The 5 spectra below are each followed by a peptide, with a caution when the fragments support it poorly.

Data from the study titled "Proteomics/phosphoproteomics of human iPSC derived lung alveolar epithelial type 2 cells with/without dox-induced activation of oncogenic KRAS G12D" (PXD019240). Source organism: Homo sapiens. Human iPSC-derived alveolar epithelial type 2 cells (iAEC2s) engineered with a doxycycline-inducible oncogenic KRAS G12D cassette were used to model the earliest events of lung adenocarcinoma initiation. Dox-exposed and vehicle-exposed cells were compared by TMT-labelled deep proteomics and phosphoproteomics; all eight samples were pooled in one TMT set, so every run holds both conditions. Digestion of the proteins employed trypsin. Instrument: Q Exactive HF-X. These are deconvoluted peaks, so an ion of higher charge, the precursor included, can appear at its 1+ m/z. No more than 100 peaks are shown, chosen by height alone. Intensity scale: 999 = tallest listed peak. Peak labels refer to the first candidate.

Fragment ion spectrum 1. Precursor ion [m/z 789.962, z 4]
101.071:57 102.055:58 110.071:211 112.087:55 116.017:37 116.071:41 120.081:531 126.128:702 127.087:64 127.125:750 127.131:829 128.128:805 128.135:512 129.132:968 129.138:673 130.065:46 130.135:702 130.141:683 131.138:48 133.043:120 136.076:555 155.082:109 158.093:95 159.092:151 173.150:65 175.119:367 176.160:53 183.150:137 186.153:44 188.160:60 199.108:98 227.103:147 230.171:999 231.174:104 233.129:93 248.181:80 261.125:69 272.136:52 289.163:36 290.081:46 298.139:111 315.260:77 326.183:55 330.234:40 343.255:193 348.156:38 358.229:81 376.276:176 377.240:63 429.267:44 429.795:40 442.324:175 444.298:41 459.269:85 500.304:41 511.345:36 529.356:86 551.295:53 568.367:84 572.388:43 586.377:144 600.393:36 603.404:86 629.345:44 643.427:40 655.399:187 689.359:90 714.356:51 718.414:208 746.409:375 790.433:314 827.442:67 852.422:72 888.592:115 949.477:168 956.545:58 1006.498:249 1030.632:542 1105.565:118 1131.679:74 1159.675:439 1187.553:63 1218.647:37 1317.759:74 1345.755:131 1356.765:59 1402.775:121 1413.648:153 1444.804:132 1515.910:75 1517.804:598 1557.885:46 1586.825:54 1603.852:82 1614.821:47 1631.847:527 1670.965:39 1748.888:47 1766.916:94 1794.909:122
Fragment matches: 175.119: y1, 444.298: y5++, 358.229: b1, 429.267: b2, 500.304: b3, 629.345: b4, 1356.765: b9, 956.545: b14++, 158.093: y1-NH3, 330.234: a1, 101.071: Q immonium, 102.055: E immonium, 112.087: R-NH3 immonium, 230.171: tag ion, 126.128: tag reporter, 127.125: tag reporter, 127.131: tag reporter, 128.128: tag reporter, 128.135: tag reporter, 129.132: tag reporter, 129.138: tag reporter, 130.135: tag reporter, 130.141: tag reporter, 131.138: tag reporter, 231.174: tag ion iso1
Match: [TMT6plex]-QAAEANK[TMT6plex]NASILLEELDLEK[TMT6plex]LR picked at isotope +1, probability 60%; alternatively anything else, probability 40%

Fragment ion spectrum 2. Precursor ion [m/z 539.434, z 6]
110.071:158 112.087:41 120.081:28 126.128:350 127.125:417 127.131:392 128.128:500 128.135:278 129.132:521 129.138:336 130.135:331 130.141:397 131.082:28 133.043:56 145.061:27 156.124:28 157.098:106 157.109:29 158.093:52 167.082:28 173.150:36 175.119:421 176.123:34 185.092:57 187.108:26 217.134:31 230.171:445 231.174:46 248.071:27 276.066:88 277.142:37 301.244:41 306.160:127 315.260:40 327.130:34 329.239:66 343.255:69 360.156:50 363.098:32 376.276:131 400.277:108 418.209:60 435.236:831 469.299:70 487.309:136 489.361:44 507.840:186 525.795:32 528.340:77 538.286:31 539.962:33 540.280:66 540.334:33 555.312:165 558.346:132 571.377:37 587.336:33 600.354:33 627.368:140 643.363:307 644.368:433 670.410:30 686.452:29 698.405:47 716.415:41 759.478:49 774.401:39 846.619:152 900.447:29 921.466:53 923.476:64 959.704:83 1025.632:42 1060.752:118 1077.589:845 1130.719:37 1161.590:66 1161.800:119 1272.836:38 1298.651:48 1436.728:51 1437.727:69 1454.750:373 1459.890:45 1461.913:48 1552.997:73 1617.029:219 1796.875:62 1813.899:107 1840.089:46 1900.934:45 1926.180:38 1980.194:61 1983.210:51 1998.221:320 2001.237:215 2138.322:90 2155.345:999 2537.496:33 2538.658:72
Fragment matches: 175.119: y1, 555.312: y4, 1161.590: y10, 1454.750: y12, 1813.899: y15, 1900.934: y16, 329.239: b1, 400.277: b2, 487.309: b3, 558.346: b4, 716.415: b6, 157.109: y1-H2O, 158.093: y1-NH3, 1436.728: y12-H2O, 1437.727: y12-NH3, 1796.875: y15-NH3, 469.299: b3-H2O, 627.368: b5-H2O, 698.405: b6-H2O, 301.244: a1, 360.156: int. PFN[Deamidated], 363.098: int. SC[Carbamidomethyl]D, 110.071: H immonium, 112.087: R-NH3 immonium, 120.081: F immonium, 133.043: C(cam) immonium, 230.171: tag ion, 126.128: tag reporter, 127.125: tag reporter, 127.131: tag reporter, 128.128: tag reporter, 128.135: tag reporter, 129.132: tag reporter, 129.138: tag reporter, 130.135: tag reporter, 130.141: tag reporter, 176.123: y1 iso1, 231.174: tag ion iso1
Match: [TMT6plex]-VASASAGSC[Carbamidomethyl]DVPSPFN[Deamidated]HRPGSHLDSHRR, probability 90%
Formula: C132[13C]4H212N45[15N]O44S | Monoisotopic mass: 3230.5591 Da | Explained intensity: 48% | Order not fixed by the main ion series: S5-A6, G7-P12, P14-N16, H17-R18, P19-D24, S25-R27

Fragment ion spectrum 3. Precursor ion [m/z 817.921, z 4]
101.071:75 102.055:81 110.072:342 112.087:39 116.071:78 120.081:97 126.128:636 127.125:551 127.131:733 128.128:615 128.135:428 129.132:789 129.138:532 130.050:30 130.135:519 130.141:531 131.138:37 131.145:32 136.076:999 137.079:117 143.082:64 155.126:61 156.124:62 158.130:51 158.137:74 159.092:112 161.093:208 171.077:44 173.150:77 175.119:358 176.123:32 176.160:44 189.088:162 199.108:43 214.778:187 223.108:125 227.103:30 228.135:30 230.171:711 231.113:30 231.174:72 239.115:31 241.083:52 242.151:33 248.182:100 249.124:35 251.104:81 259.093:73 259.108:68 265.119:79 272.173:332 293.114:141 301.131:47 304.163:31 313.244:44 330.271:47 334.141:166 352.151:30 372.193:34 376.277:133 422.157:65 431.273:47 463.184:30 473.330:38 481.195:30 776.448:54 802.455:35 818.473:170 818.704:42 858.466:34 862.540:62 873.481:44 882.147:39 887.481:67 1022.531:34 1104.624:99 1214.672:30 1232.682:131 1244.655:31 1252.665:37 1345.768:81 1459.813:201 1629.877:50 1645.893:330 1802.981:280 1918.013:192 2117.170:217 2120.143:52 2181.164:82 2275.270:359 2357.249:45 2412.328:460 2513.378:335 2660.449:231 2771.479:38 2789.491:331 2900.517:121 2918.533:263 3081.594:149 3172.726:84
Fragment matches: 175.119: y1, 304.163: y2, 431.273: y5++, 1104.624: y7, 1232.682: y8, 1345.768: y9, 1459.813: y10, 1645.893: y11, 189.088: b2, 352.151: b3, 481.195: b4, 1214.672: y8-H2O, 2771.479: y19-NH3, 2900.517: y20-NH3, 171.077: b2-H2O, 334.141: b3-H2O, 463.184: b4-H2O, 161.093: a2, 422.157: int. YEE, 101.071: Q immonium, 102.055: E immonium, 110.072: H immonium, 112.087: R-NH3 immonium, 120.081: F immonium, 136.076: Y immonium, 159.092: W immonium, 230.171: tag ion, 126.128: tag reporter, 127.125: tag reporter, 127.131: tag reporter, 128.128: tag reporter, 128.135: tag reporter, 129.132: tag reporter, 129.138: tag reporter, 130.135: tag reporter, 130.141: tag reporter, 131.138: tag reporter, 131.145: tag reporter, 137.079: Y immonium iso1, 176.123: y1 iso1, 231.174: tag ion iso1
Match: TSYEEFTHK[TMT6plex]DGVWNLQNEVTK[TMT6plex]ER, probability 99%
Formula: C139[13C]8H224N36[15N]2O46 | Monoisotopic mass: 3267.6566 Da | Explained intensity: 63% | Order not fixed by the main ion series: T1-S2, E5-V12, N17-E18, V19-K21

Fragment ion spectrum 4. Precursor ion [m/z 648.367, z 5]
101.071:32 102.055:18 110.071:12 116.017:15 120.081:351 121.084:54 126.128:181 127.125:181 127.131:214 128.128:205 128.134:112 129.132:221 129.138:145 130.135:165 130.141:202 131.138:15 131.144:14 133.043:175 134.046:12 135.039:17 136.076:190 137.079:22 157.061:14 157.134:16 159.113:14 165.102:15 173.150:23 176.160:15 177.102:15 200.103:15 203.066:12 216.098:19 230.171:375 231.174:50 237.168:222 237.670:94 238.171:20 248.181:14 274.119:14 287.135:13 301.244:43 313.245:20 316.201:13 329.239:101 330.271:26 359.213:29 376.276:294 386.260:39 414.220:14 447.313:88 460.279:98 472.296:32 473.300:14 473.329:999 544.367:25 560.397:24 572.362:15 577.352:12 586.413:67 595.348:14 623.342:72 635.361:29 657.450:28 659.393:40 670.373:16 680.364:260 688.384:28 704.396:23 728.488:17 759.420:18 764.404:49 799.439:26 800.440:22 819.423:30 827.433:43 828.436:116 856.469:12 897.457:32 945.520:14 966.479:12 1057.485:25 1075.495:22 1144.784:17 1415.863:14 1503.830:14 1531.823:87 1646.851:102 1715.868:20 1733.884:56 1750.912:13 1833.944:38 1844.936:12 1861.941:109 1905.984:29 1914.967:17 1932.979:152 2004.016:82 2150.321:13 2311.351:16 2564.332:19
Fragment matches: 376.276: y1, 447.313: y2, 560.397: y3, 1144.784: y6, 2150.321: y13, 359.213: b1, 472.296: b2, 635.361: b3, 764.404: b4, 2564.332: b15, 102.055: E immonium, 133.043: C(cam) immonium, 136.076: Y immonium, 230.171: tag ion, 126.128: tag reporter, 127.125: tag reporter, 127.131: tag reporter, 128.128: tag reporter, 128.134: tag reporter, 129.132: tag reporter, 129.138: tag reporter, 130.135: tag reporter, 130.141: tag reporter, 131.138: tag reporter, 131.144: tag reporter, 134.046: C(cam) immonium iso1, 137.079: Y immonium iso1, 231.174: tag ion iso1, 473.300: b2 iso1
Match: [TMT6plex]-ELYEYC[Carbamidomethyl]IK[TMT6plex]EGYADK[TMT6plex]NLIAK[TMT6plex] picked at isotope +1, probability 99%
Formula: C137[13C]16H242N28[15N]4O41S | Monoisotopic mass: 3235.7974 Da | Explained intensity: 43% | Order not fixed by the main ion series: Y5-C6, I7-D13, K14-N15

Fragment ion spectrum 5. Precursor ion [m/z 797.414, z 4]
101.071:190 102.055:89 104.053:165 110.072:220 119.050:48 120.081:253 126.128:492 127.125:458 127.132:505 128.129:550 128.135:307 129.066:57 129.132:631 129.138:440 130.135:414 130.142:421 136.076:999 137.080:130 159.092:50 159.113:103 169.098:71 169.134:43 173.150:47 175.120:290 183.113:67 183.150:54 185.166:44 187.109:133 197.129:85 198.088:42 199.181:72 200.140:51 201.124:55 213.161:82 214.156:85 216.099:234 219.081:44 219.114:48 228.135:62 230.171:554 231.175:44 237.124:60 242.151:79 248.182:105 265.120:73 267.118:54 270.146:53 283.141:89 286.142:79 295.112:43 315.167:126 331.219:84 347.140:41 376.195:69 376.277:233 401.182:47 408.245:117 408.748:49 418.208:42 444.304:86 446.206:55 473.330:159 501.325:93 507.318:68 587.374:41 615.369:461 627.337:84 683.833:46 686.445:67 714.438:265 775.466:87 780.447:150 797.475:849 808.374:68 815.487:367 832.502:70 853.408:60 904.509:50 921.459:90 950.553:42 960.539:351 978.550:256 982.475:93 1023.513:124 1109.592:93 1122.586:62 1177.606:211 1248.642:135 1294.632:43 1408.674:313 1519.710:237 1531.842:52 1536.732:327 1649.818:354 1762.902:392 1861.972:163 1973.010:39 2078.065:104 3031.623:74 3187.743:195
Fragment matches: 175.120: y1, 418.208: y3, 775.466: y4, 904.509: y5, 1177.606: y8, 1248.642: y9, 1408.674: y10, 1536.732: y11, 1649.818: y12, 1762.902: y13, 1861.972: y14, 331.219: b1, 444.304: b2, 501.325: b3, 615.369: b4, 714.438: b5, 815.487: b6, 978.550: b7, 1109.592: b8, 401.182: y3-NH3, 1519.710: y11-NH3, 1973.010: y15-NH3, 960.539: b7-H2O, 473.330: a3, 587.374: a4, 686.445: a5, 950.553: a7, 129.066: int. AG, 183.113: int. VT-H2O, 185.166: int. VL-CO, 198.088: int. SQ-H2O, 200.140: int. QV-CO, 201.124: int. VT, 213.161: int. VL, 214.156: int. IQ-CO, 216.099: int. SQ, 219.081: int. MS, 228.135: int. QV, 237.124: int. TY-CO, 242.151: int. IQ, 265.120: int. TY, 267.118: int. YM-CO, 295.112: int. YM, 315.167: int. NVT, 347.140: int. MSQ, 446.206: int. MSQV, 101.071: Q immonium, 102.055: E immonium, 104.053: M immonium, 136.076: Y immonium, 230.171: tag ion, 126.128: tag reporter, 127.125: tag reporter, 127.132: tag reporter, 128.129: tag reporter, 128.135: tag reporter, 129.132: tag reporter, 129.138: tag reporter, 130.135: tag reporter, 130.142: tag reporter, 137.080: Y immonium iso1, 231.175: tag ion iso1
Match: [TMT6plex]-TLGNVTYMSQVLIQC[Carbamidomethyl]AGSEEK[TMT6plex]NER picked at isotope +1, probability 98%
Formula: C129[13C]8H227N35[15N]2O45S2 | Monoisotopic mass: 3184.6262 Da | Explained intensity: 75% | Order not fixed by the main ion series: S9-Q10, G17-E19, N22-E23